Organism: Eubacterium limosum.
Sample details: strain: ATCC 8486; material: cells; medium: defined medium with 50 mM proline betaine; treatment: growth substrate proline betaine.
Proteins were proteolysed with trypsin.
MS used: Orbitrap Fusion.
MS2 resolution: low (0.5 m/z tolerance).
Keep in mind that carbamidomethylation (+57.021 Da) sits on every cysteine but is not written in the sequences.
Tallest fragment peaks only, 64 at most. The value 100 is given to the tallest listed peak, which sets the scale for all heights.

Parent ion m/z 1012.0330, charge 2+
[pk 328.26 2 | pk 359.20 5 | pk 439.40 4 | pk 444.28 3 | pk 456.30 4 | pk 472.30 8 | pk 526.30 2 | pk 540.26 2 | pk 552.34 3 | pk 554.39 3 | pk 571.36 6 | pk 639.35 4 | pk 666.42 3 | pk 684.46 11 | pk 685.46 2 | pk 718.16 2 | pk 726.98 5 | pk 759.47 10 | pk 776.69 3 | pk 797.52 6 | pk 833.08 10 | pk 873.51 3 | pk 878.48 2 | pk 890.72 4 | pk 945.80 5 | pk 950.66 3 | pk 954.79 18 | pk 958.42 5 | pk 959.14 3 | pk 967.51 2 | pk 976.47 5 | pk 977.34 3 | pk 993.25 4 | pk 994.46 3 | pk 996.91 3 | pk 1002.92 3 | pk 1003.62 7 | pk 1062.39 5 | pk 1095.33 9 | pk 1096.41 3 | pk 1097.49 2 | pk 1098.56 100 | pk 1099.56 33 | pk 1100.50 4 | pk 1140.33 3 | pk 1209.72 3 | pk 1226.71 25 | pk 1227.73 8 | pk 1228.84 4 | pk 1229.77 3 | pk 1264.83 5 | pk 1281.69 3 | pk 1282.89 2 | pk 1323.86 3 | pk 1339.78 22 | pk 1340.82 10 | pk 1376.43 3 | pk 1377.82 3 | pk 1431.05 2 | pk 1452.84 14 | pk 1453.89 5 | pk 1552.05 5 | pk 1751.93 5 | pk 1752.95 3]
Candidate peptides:
* DQDIVILKPQNPNFEPR 99%
Monoisotopic mass: 2022.0534 Da
Mass error: -1.0 ppm
Matched intensity: 74%
Bonds covered: 11 of 16
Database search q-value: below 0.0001
Neutral mass: 2022.051 Da
Identified fragments: 1098.56 is y9+, 1099.56 is y9+ iso1, 1226.71 is y10+, 1339.78 is y11+, 954.79 is y16++, 1452.84 is y12+, 684.46 is b6+, 1340.82 is y11+ iso1, 759.47 is y6+, 833.08 is y14++, 1227.73 is y10+ iso1, 472.30 is b4+, 571.36 is b5+, 797.52 is b7+, 1453.89 is y12+ iso1, 1264.83 is b11+, 726.98 is y12++, 1552.05 is y13+, 359.20 is b3+, 1751.93 is b15+, 890.72 is y15++, 666.42 is b6-H2O+, 444.28 is a4+, 873.51 is y7+, 1752.95 is b15+ iso1, 776.69 is y13++, 1209.72 is y10-NH3+, 554.39 is b5-NH3+, 685.46 is b6+ iso1